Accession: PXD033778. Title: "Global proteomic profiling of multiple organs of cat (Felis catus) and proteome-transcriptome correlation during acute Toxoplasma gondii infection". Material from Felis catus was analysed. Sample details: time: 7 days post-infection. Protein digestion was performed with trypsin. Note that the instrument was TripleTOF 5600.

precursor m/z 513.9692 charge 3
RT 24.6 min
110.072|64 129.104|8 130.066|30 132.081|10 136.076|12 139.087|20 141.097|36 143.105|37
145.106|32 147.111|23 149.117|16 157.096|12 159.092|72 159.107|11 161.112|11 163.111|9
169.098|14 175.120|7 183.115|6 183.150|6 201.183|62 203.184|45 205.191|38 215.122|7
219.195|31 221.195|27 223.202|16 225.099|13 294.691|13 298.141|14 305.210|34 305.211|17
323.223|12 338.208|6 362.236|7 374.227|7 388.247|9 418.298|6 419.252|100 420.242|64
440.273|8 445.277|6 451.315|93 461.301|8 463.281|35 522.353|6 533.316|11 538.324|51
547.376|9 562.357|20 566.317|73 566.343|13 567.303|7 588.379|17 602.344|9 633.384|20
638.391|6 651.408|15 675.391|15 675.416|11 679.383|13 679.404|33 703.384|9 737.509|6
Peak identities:
- y1+ +K[+304.2054], 451.315
- y2+ +H, 588.379
- y2++, 294.691
- y3+ +S, 675.416
- y3++, 338.208
- b1+ +[+304.2054]-N, 419.252
- b2+ +F, 566.317
- b3+ +L, 679.404
- a2+, 538.324
- a3+, 651.408
- immonium H, 110.072
- immonium W, 159.092
- intact tag, 305.211
Ranked matches:
1. [+304.2054]-NFLWSHK[+304.2054] (confident, 98%)
Modified residues: an iTRAQ 8-plex tag on the N-terminus and an iTRAQ 8-plex tag on K7
Elemental formula: C59[13C]14H110N18[15N]2O16
Monoisotopic mass: 1538.8819 Da
Precursor mass error: +2.5 ppm
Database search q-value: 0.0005
Neutral mass: 1538.886 Da